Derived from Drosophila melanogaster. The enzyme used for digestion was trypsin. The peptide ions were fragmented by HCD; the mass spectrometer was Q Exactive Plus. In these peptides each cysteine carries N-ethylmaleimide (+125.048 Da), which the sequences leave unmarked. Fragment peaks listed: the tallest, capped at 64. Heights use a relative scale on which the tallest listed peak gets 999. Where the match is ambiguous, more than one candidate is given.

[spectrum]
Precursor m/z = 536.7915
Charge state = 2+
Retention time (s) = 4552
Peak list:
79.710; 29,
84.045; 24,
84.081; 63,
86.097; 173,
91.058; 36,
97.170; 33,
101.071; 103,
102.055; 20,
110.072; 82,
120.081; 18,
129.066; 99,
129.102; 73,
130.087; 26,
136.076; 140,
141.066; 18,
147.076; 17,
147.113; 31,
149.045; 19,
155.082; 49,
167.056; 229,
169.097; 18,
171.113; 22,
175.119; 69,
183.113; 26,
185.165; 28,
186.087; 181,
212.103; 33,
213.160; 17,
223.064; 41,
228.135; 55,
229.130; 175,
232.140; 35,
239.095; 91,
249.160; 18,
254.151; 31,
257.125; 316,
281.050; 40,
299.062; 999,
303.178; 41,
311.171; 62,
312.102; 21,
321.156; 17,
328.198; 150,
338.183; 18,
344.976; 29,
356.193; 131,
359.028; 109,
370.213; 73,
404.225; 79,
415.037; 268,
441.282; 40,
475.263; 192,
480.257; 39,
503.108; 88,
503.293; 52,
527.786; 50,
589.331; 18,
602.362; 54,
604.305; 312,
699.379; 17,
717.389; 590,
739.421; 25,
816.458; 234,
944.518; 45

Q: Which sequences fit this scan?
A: GAGAVLEATAGR
Confidence: confident, 99%

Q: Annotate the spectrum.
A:
84.045: imm E-H2O
86.097: imm L/I
101.071: a2
102.055: imm E
129.066: b2
171.113: int(AV)
175.119: y1
185.165: int(VL-CO)
186.087: b3
213.160: int(VL)
228.135: int(GAV)
229.130: a4
232.140: y2
257.125: b4
303.178: y3
328.198: a5
338.183: b5-H2O
356.193: b5
404.225: y4
475.263: y5
527.786: prec-H2O++
604.305: y6
699.379: y7-H2O
717.389: y7
816.458: y8
944.518: y10

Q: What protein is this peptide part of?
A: Twenty-four, isoform B (tyf, Q9W4M7), residues 1519 to 1530.

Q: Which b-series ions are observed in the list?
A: b2, b3, b4 and b5.

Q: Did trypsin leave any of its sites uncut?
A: None present.